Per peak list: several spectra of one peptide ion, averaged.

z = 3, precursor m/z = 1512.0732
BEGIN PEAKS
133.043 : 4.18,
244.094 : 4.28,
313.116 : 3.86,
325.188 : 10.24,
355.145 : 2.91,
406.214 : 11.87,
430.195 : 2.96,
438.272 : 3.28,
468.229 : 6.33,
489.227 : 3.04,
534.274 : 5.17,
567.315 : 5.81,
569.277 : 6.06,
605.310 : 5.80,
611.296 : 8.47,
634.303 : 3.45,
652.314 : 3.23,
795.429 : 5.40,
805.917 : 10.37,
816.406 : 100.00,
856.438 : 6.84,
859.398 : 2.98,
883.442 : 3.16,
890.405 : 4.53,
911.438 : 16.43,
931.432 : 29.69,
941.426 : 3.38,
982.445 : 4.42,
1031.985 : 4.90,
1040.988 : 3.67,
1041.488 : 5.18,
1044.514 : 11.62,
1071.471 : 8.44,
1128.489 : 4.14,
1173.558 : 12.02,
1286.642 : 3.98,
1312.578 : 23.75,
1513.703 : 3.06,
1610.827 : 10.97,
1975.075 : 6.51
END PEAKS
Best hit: SFGYRSGGVC(cam)GPSPPC(cam)ITTVSVNESLLTPLNLEIDPNAQC(cam)VK
Confidence in the match: high, 90%
Explained intensity: 92%
Backbone bonds with an ion: 17 of 41
Residues whose order the peaks leave open: S1-R5, S6-V9, P12-S13, P14-I17, T18-V20, S21-L27, P29-N31, P36-N37, C40-K42
Annotated peaks:
BEGIN PEAKS
133.043 : 4.18 [imm(C(cam))],
244.094 : 4.28 [NE internal],
313.116 : 3.86 [?],
325.188 : 10.24 [PLN internal],
355.145 : 2.91 [PPC(cam) internal],
406.214 : 11.87 [y3],
430.195 : 2.96 [SVNE internal],
438.272 : 3.28 [PLNL internal],
468.229 : 6.33 [PPC(cam)I internal],
489.227 : 3.04 [?],
534.274 : 5.17 [y4],
567.315 : 5.81 [PLNLE internal],
569.277 : 6.06 [PPC(cam)IT internal],
605.310 : 5.80 [y5],
611.296 : 8.47 [b5],
634.303 : 3.45 [?],
652.314 : 3.23 [PSPPC(cam)I internal],
795.429 : 5.40 [?],
805.917 : 10.37 [y14^2],
816.406 : 100.00 [y7],
856.438 : 6.84 [y15^2],
859.398 : 2.98 [?],
883.442 : 3.16 [a9],
890.405 : 4.53 [b17^2],
911.438 : 16.43 [b9],
931.432 : 29.69 [y8],
941.426 : 3.38 [?],
982.445 : 4.42 [b19-H2O^2],
1031.985 : 4.90 [b20-H2O^2],
1040.988 : 3.67 [b20^2],
1041.488 : 5.18 [b20^2 iso1],
1044.514 : 11.62 [y9],
1071.471 : 8.44 [b10],
1128.489 : 4.14 [b11],
1173.558 : 12.02 [y10],
1286.642 : 3.98 [y11],
1312.578 : 23.75 [b13],
1513.703 : 3.06 [?],
1610.827 : 10.97 [y14],
1975.075 : 6.51 [?]
END PEAKS

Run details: Organism of origin: Homo sapiens. Tandem mass spectra were obtained by HCD.